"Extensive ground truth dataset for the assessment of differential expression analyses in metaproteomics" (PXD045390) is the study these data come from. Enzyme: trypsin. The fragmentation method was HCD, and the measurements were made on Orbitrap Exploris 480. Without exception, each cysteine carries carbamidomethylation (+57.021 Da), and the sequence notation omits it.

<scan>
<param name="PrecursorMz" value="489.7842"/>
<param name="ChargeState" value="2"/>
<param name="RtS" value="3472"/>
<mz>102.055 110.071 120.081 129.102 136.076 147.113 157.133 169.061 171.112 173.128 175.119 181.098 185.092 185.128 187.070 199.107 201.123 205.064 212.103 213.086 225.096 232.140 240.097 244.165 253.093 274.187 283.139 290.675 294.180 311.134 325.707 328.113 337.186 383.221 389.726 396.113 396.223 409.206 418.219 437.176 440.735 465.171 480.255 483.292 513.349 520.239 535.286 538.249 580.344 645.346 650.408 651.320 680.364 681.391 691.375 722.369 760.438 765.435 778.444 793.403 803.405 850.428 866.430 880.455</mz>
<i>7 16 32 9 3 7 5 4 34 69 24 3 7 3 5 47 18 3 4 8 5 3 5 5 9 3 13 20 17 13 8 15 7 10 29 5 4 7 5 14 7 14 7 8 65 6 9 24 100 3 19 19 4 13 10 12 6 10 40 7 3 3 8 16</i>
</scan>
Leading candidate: SLPTPPAAPK [secure]
PTMs: none; Monoisotopic mass: 977.5546 Da; Precursor error: -0.7 ppm; Matched intensity: 37%; Bonds covered: 6 of 9
Fragment matches:
147.113 y1
244.165 y2
483.292 y5
580.344 y6
290.675 y6++
681.391 y7
778.444 y8
389.726 y8++
201.123 b2
129.102 y1-H2O
760.438 y8-H2O
173.128 a2
337.186 int. PPAA
535.286 int. PTPPAA
Likely interfering peptide: EGAAIEDFK (2+), giving b2 187.070, y2 294.180, y3 409.206, y4 538.249, y6 722.369, y7 793.403, y8 850.428